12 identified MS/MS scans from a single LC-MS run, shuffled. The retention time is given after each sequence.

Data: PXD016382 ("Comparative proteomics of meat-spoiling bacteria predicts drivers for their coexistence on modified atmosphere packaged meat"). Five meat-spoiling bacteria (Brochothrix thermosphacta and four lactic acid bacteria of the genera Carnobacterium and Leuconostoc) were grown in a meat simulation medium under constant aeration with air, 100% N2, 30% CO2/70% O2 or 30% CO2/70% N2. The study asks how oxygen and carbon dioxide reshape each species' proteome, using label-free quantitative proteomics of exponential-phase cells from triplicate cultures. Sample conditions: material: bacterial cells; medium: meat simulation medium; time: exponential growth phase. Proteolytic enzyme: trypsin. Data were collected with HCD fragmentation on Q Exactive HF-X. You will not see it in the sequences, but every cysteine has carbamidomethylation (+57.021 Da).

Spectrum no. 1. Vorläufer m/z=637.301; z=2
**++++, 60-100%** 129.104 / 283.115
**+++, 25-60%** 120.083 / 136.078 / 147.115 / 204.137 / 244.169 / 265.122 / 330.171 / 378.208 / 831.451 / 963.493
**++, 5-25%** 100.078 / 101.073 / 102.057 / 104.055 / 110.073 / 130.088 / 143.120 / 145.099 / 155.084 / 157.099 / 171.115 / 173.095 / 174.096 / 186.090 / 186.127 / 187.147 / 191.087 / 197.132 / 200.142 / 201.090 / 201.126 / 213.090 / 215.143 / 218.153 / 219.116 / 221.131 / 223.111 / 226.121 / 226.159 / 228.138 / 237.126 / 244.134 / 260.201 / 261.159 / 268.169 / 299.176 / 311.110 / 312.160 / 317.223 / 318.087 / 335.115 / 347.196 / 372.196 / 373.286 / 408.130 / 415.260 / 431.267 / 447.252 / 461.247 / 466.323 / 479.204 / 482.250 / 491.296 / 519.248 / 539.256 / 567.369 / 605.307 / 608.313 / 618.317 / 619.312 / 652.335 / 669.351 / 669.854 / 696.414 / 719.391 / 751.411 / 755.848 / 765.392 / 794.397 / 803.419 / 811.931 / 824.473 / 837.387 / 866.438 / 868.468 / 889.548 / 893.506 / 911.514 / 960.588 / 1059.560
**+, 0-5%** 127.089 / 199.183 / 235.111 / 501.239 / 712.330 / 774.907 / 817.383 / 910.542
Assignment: M(+15.99)YPDVLNYDK
Reliability: 0.99
Marked peaks: 104.055 imm. M, 129.104 y1-H2O, 130.088 y1-NH3, 136.078 imm. Y, 147.115 y1, 244.134 y2-H2O, 283.115 a2, 311.110 b2, 312.160 internal PDV, 482.250 y8++, 539.256 y4, 652.335 y5, 751.411 y6, 866.438 y7, 963.493 y8
Probable second peptide in the scan: RPVITEQSMTFVEENK, 3+, precursor 636.66. Ions: 261.159 y2, 466.323 b4, 519.248 y4, 567.369 b5, 618.317 y5, 696.414 b6, 765.392 y6, 824.473 b7, 911.514 b8
Recorded at 44.8 min

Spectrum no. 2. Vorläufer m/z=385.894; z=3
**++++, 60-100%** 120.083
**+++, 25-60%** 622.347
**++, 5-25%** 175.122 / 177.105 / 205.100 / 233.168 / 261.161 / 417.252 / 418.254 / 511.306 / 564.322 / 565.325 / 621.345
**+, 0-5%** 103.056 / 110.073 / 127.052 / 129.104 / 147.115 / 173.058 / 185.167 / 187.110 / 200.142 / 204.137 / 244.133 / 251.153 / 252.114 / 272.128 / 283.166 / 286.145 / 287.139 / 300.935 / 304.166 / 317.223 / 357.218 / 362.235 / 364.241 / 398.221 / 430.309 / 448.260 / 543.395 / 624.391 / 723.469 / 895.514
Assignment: FIGDVILHNK
Reliability: 0.99
Marked peaks: 110.073 imm. H, 120.083 imm. F, 129.104 y1-H2O, 147.115 y1, 173.058 internal GD, 233.168 a2, 244.133 y2-NH3, 251.153 internal LH, 252.114 internal HN, 261.161 b2, 272.128 internal GDV, 286.145 internal IGD, 362.235 y6++, 364.241 internal ILH, 398.221 y3, 448.260 b8++, 511.306 y4, 624.391 y5, 723.469 y6, 895.514 b8
Recorded at 46.1 min

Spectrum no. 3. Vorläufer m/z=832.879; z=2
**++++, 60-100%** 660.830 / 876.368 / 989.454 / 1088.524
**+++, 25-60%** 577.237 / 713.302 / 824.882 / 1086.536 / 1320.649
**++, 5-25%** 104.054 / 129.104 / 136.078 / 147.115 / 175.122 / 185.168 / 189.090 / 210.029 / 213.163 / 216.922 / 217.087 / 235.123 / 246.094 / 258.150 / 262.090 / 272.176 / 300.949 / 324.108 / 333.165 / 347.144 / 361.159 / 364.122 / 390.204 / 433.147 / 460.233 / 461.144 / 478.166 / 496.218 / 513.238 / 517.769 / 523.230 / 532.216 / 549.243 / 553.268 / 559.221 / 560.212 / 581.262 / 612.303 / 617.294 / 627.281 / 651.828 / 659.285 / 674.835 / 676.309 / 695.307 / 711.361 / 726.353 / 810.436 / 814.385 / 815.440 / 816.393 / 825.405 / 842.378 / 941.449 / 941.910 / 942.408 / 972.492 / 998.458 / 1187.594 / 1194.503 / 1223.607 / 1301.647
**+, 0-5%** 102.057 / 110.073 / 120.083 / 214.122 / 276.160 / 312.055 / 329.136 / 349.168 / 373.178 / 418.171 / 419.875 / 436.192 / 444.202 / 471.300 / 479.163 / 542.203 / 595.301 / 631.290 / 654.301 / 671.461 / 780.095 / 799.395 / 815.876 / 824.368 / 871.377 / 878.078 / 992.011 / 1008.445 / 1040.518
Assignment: SEM(+15.99)NVVIYCYNEK
Reliability: 0.99
Marked peaks: 102.057 imm. E, 104.054 imm. M, 129.104 y1-H2O, 136.078 imm. Y, 147.115 y1, 189.090 a2, 217.087 b2, 258.150 y2-H2O, 276.160 y2, 361.159 internal M(+15.99)NV, 364.122 b3, 373.178 y3-NH3, 390.204 y3, 460.233 internal M(+15.99)NVV, 461.144 b4-NH3, 478.166 b4, 513.238 b5-CH4SO, 549.243 a5, 553.268 y4, 559.221 b5-H2O, 560.212 b5-NH3, 577.237 b5, 612.303 b6-CH4SO, 659.285 b6-NH3, 676.309 b6, 713.302 y5, 824.368 p-NH3++, 876.368 y6, 989.454 y7, 1088.524 y8, 1187.594 y9, 1301.647 y10
Recorded at 41.4 min

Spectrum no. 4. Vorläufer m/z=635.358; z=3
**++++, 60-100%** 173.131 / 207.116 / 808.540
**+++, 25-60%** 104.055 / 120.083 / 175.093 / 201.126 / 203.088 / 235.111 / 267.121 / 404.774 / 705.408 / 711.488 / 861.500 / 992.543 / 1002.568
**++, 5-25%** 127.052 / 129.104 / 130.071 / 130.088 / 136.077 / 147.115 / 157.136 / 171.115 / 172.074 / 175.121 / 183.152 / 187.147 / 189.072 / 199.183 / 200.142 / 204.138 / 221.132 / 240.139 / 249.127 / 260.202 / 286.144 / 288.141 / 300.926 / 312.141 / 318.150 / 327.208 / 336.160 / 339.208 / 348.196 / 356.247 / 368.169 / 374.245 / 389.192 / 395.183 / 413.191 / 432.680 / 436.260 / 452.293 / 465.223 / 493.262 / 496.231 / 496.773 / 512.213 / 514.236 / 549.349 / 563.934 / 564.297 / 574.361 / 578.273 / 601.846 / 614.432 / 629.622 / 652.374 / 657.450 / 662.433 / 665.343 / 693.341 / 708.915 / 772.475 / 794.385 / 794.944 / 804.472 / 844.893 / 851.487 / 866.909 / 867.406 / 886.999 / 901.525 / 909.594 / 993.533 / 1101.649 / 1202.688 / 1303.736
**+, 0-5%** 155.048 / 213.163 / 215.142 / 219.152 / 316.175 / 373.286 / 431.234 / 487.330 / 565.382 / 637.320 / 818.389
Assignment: MALGDLTTVTEDLQIRK
Reliability: 0.90
Marked peaks: 104.055 imm. M, 129.104 y1-H2O, 130.088 y1-NH3, 147.115 y1, 175.093 a2, 200.142 y3-NH3++, 203.088 b2, 286.144 internal LGD, 316.175 b3, 601.846 y10++, 652.374 y11++, 657.450 y5, 708.915 y12++, 772.475 y6, 794.944 y14++, 851.487 y15++, 886.999 y16++, 901.525 y7, 1002.568 y8, 1101.649 y9, 1202.688 y10, 1303.736 y11
Recorded at 56.8 min

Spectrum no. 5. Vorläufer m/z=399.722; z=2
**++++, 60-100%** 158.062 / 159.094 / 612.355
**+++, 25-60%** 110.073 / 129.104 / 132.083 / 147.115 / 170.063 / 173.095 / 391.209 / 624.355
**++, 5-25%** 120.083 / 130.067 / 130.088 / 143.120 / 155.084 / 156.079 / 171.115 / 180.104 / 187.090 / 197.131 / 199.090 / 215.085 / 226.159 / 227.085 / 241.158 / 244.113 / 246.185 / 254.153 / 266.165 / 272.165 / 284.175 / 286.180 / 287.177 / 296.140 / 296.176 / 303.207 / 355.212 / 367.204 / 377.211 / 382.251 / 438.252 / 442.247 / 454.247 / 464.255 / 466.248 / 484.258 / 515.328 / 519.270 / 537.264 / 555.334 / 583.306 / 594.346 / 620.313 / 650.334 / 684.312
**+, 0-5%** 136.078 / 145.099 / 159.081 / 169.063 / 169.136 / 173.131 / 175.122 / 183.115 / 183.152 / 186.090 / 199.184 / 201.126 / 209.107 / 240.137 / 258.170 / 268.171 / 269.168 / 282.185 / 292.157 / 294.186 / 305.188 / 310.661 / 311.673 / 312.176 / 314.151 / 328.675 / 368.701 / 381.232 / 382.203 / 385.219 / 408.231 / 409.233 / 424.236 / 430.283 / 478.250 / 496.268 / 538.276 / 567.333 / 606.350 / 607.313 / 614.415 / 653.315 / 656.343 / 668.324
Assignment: WGISAHK
Reliability: 0.99
Marked peaks: 110.073 imm. H, 129.104 y1-H2O, 130.088 y1-NH3, 147.115 y1, 159.094 imm. W, 244.113 b2, 254.153 internal ISA-H2O, 266.165 y2-H2O, 269.168 y5-H2O++, 272.165 internal ISA, 284.175 y2, 296.140 internal SAH, 355.212 y3, 391.209 p-NH3++, 424.236 y4-H2O, 442.247 y4, 555.334 y5, 594.346 y6-H2O, 612.355 y6
Recorded at 31.1 min

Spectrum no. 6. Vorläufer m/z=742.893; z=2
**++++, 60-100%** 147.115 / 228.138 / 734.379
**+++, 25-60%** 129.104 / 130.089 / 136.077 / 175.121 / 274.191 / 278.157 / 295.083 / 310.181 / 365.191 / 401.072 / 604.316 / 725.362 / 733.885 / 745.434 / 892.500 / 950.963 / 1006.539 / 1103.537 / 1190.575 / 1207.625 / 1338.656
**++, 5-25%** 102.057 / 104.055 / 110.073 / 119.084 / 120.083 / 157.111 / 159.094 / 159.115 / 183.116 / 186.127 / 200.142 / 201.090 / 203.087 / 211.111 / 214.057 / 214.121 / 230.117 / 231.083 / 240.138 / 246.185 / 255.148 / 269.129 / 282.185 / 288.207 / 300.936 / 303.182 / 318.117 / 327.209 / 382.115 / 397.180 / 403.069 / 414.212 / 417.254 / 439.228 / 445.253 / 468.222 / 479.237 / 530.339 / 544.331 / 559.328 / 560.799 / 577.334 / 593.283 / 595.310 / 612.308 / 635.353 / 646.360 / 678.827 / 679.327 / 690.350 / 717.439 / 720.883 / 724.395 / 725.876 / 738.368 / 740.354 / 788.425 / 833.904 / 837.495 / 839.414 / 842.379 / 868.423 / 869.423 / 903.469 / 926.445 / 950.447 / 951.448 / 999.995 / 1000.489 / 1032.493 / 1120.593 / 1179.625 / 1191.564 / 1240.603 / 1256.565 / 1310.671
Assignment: RLSTTSVFNNSMK
Reliability: 0.99
Marked peaks: 104.055 imm. M, 120.083 imm. F, 129.104 y1-H2O, 130.089 y1-NH3, 147.115 y1, 278.157 y2, 365.191 y3, 479.237 y4, 559.328 b5, 560.799 b10++, 593.283 y5, 595.310 b11-H2O++, 604.316 b11++, 646.360 b6, 717.439 a7, 733.885 p-H2O++, 734.379 p-NH3++, 740.354 y6, 745.434 b7, 839.414 y7, 892.500 b8, 926.445 y8, 1006.539 b9, 1120.593 b10, 1179.625 a11, 1207.625 b11, 1310.671 y12-H2O, 1338.656 b12
Probable second peptide in the scan: M(+15.99)M(+15.99)SAEDEEIELR, 2+, precursor 742.82. Ions: 175.121 y1, 288.207 y2, 295.083 b2, 382.115 b3, 417.254 y3, 530.339 y4, 788.425 y6, 1032.493 y8, 1103.537 y9, 1190.575 y10
Recorded at 39.1 min

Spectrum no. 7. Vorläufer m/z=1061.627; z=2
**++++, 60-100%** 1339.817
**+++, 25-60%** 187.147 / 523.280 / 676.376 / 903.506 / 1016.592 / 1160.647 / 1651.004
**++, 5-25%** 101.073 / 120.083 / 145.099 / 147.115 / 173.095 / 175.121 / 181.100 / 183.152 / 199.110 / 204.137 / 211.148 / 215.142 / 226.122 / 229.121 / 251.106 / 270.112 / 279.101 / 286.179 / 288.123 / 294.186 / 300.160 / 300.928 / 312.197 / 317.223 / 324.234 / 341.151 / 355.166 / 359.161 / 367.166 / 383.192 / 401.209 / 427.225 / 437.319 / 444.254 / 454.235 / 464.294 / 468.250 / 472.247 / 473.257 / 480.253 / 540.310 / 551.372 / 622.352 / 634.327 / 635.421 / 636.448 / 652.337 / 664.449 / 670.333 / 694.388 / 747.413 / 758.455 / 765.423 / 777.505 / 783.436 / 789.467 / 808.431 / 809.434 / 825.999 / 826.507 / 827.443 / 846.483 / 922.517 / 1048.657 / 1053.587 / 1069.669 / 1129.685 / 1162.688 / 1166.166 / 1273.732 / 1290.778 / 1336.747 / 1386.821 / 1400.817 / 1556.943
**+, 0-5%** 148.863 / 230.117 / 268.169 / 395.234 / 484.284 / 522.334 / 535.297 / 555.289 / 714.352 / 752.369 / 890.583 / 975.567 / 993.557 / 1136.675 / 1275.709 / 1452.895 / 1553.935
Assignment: TALDAPTLPLIIGGLPDFLGK
Reliability: 0.99
Marked peaks: 120.083 imm. F, 145.099 a2, 147.115 y1, 173.095 b2, 181.100 internal PT-H2O, 183.152 internal LP-CO, 187.147 internal TL-CO, 199.110 internal PT, 204.137 y2, 211.148 internal LP, 215.142 internal TL, 229.121 internal LD, 268.169 b3-H2O, 286.179 b3, 294.186 internal PTL-H2O, 300.160 internal ALD, 312.197 internal PTL, 317.223 y3, 324.234 internal LPL, 401.209 b4, 437.319 internal LPLI, 444.254 a5, 454.235 b5-H2O, 464.294 y4, 472.247 b5, 522.334 internal PTLPL, 635.421 internal PTLPLI, 652.337 b7-H2O, 676.376 y6, 765.423 b8-H2O, 783.436 b8, 789.467 y7, 825.999 y16++, 826.507 y16++ 13C, 846.483 y8, 903.506 y9, 1016.592 y10, 1129.685 y11, 1339.817 y13, 1452.895 y14, 1651.004 y16
Recorded at 69.3 min

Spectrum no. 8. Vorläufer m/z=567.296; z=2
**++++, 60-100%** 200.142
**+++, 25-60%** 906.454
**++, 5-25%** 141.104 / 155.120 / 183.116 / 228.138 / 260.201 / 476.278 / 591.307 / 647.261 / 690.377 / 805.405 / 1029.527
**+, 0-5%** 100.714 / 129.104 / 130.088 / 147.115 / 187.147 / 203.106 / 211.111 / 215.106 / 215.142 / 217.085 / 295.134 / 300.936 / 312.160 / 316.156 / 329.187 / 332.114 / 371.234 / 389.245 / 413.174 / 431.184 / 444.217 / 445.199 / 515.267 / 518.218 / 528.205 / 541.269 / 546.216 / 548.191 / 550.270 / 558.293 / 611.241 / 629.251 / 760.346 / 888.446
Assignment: NITDVDSEIK
Reliability: 0.99
Marked peaks: 129.104 y1-H2O, 130.088 y1-NH3, 147.115 y1, 187.147 internal IT-CO, 200.142 a2, 211.111 b2-NH3, 215.106 internal DV, 215.142 internal IT, 217.085 internal TD, 228.138 b2, 260.201 y2, 312.160 b3-NH3, 316.156 internal TDV, 329.187 b3, 332.114 internal DSE, 371.234 y3-H2O, 389.245 y3, 431.184 internal TDVD, 444.217 b4, 445.199 internal DSEI, 476.278 y4, 558.293 p-H2O++, 591.307 y5, 690.377 y6, 805.405 y7, 888.446 y8-H2O, 906.454 y8
Recorded at 39.5 min

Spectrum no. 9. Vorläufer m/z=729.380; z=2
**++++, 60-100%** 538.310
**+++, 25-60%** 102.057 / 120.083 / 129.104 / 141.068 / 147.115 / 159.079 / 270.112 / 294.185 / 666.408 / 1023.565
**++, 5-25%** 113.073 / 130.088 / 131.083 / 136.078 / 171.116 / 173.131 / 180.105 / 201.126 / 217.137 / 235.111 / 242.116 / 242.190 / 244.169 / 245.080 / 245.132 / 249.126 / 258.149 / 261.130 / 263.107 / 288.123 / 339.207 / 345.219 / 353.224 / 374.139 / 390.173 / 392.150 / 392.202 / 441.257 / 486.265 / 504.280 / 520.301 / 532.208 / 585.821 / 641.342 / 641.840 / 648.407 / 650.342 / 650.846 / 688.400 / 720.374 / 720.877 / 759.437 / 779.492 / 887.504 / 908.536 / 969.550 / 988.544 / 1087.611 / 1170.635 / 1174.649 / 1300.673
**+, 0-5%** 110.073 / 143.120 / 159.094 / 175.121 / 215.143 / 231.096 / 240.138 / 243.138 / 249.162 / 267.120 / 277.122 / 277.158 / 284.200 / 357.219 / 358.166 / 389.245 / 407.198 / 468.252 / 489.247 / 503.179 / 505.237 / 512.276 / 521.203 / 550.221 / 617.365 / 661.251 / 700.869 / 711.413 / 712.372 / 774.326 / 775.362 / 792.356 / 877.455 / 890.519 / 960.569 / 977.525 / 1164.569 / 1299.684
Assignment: GTEFDELKPFFK
Reliability: 0.99
Marked peaks: 102.057 imm. E, 120.083 imm. F, 129.104 y1-H2O, 130.088 y1-NH3, 131.083 a2, 141.068 b2-H2O, 147.115 y1, 159.079 b2, 215.143 internal EL-CO, 217.137 internal PF-CO, 235.111 internal FD-CO, 242.190 internal LK, 243.138 internal EL, 245.080 internal DE, 245.132 internal PF, 249.126 internal EF-CO, 263.107 internal FD, 270.112 b3-H2O, 277.122 internal EF, 277.158 y2-NH3, 288.123 b3, 294.185 y2, 358.166 internal DEL, 374.139 internal EFD-H2O, 392.150 internal EFD, 392.202 internal PFF, 441.257 y3, 486.265 internal DELK, 505.237 internal FDEL, 520.301 y4-H2O, 532.208 b5-H2O, 538.310 y4, 550.221 b5, 585.821 y9++, 641.342 y10-H2O++, 641.840 y10-H2O++ 13C, 650.342 y10++, 650.846 y10++ 13C, 661.251 b6-H2O, 666.408 y5, 700.869 y11++, 720.374 p-H2O++, 720.877 p-H2O++ 13C, 779.492 y6, 792.356 b7, 890.519 y7-H2O, 908.536 y7, 1023.565 y8, 1164.569 b10, 1170.635 y9, 1299.684 y10
Recorded at 54.3 min

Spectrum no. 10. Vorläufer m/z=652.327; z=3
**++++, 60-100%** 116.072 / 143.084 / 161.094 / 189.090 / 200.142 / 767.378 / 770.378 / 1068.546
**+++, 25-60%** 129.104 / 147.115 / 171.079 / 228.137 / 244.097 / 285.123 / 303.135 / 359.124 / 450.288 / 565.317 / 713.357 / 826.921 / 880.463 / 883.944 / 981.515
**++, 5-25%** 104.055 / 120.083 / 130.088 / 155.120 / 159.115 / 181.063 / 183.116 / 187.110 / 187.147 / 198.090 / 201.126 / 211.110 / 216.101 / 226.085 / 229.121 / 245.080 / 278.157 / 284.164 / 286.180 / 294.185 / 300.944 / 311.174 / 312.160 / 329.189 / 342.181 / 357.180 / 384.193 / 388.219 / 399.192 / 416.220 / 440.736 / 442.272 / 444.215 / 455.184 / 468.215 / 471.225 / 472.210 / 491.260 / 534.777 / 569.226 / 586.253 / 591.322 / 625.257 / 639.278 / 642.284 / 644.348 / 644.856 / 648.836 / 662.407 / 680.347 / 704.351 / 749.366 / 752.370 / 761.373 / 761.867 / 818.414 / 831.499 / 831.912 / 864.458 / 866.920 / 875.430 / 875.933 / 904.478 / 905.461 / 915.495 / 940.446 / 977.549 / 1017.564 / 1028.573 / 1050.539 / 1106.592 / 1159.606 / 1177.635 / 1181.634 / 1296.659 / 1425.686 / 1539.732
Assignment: STNLNEDISTISDDRFK
Reliability: 0.99
Marked peaks: 120.083 imm. F, 129.104 y1-H2O, 130.088 y1-NH3, 147.115 y1, 161.094 a2, 171.079 b2-H2O, 183.116 internal IS-H2O, 189.090 b2, 198.090 internal TN-H2O, 200.142 internal NL-CO, 201.126 internal IS, 216.101 internal TN, 226.085 internal NE-H2O, 228.137 internal NL, 229.121 internal DI, 244.097 internal NE, 245.080 internal ED, 285.123 b3-H2O, 294.185 y2, 303.135 b3, 311.174 internal TNL-H2O, 329.189 internal TNL, 342.181 internal NLN, 357.180 internal LNE, 359.124 internal NED, 384.193 y6++, 399.192 b4-NH3, 416.220 b4, 440.736 y7++, 450.288 y3, 471.225 internal NLNE, 472.210 internal LNED, 491.260 y8++, 534.777 y9++, 565.317 y4, 591.322 y10++, 642.284 b6-NH3, 648.836 y11++, 680.347 y5, 704.351 y12-H2O++, 713.357 y12++, 749.366 y6-H2O, 761.373 y13-H2O++, 761.867 y13-NH3++, 767.378 y6, 770.378 y13++, 818.414 y14-NH3++, 826.921 y14++, 875.430 y15-NH3++, 875.933 y15-NH3++ 13C, 880.463 y7, 883.944 y15++, 981.515 y8, 1050.539 y9-H2O, 1068.546 y9, 1181.634 y10, 1296.659 y11
Recorded at 47.0 min

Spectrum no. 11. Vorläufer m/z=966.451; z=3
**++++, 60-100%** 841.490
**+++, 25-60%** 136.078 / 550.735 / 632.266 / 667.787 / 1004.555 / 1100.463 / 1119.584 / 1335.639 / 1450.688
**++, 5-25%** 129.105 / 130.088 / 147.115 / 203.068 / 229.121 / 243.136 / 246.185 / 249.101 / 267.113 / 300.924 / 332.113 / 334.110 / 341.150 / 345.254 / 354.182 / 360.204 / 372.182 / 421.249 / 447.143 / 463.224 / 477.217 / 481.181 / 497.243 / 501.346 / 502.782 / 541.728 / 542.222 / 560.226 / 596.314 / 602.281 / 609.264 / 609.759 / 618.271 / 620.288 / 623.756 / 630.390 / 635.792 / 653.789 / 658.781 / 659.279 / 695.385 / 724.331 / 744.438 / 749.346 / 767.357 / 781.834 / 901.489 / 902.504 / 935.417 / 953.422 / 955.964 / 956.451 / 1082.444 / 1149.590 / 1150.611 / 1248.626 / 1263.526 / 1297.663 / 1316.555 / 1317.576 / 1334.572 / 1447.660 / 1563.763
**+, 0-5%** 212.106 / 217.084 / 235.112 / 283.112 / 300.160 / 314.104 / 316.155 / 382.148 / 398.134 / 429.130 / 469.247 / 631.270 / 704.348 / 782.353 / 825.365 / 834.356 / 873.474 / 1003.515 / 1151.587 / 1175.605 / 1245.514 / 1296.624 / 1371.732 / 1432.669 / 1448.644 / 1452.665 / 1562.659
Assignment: EHPQQFGEM(+15.99)YALDSEDYPNEGVVVK
Reliability: 0.99
Marked peaks: 129.105 y1-H2O, 130.088 y1-NH3, 136.078 imm. Y, 147.115 y1, 203.068 internal DS, 212.106 internal PN, 217.084 internal SE, 229.121 internal LD, 235.112 internal YA, 246.185 y2, 249.101 b2-H2O, 267.113 b2, 300.160 internal ALD, 314.104 internal DSE-H2O, 316.155 internal LDS, 332.113 internal DSE, 334.110 internal GEM(+15.99), 341.150 internal PNE, 345.254 y3, 354.182 internal PQQ, 382.148 internal M(+15.99)YA, 421.249 y8++, 447.143 internal DSED, 463.224 internal YALD, 477.217 b8++, 481.181 internal FGEM(+15.99), 497.243 internal PNEGV, 501.346 y5, 502.782 y9++, 541.728 b9-H2O++, 542.222 b9-NH3++, 550.735 b9++, 596.314 internal PNEGVV, 602.281 b5-H2O, 620.288 b5, 623.756 b10-NH3++, 630.390 y6, 632.266 b10++, 658.781 b11-H2O++, 659.279 b11-NH3++, 667.787 b11++, 724.331 b12++, 744.438 y7, 749.346 b6-H2O, 767.357 b6, 825.365 b14++, 841.490 y8, 935.417 b8-H2O, 953.422 b8, 1004.555 y9, 1082.444 b9-H2O, 1100.463 b9, 1119.584 y10, 1245.514 b10-H2O, 1248.626 y11, 1263.526 b10, 1316.555 b11-H2O, 1317.576 b23-H2O++, 1334.572 b11, 1432.669 y13-H2O, 1447.660 b12, 1450.688 y13, 1563.763 y14
Recorded at 47.1 min

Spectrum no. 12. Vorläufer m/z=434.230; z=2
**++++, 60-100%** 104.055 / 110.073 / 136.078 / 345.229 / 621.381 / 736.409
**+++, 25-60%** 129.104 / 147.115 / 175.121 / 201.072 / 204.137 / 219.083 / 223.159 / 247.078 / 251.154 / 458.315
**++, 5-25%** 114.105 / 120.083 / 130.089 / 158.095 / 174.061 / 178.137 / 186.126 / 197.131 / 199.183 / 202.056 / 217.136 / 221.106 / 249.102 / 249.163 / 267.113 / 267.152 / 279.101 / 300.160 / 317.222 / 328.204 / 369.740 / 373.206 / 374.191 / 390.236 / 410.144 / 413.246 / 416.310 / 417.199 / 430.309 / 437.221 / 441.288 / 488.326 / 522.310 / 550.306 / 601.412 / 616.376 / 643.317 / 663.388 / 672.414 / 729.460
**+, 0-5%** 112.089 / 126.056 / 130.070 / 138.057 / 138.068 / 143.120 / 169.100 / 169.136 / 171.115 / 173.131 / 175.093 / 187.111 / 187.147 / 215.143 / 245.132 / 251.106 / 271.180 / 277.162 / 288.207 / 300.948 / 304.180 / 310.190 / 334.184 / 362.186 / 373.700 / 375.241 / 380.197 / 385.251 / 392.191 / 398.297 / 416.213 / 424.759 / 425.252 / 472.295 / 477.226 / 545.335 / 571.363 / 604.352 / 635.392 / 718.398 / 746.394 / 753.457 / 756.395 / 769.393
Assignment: MDYLGLR
Reliability: 0.99
Marked peaks: 104.055 imm. M, 112.089 imm. R-NH3, 136.078 imm. Y, 143.120 internal LG-CO, 158.095 y1-NH3, 171.115 internal LG, 175.121 y1, 219.083 a2, 247.078 b2, 251.106 internal DY-CO, 271.180 y2-NH3, 279.101 internal DY, 288.207 y2, 328.204 y3-NH3, 334.184 internal YLG, 345.229 y3, 410.144 b3, 441.288 y4-NH3, 458.315 y4, 604.352 y5-NH3, 621.381 y5, 718.398 y6-H2O, 736.409 y6
Recorded at 46.2 min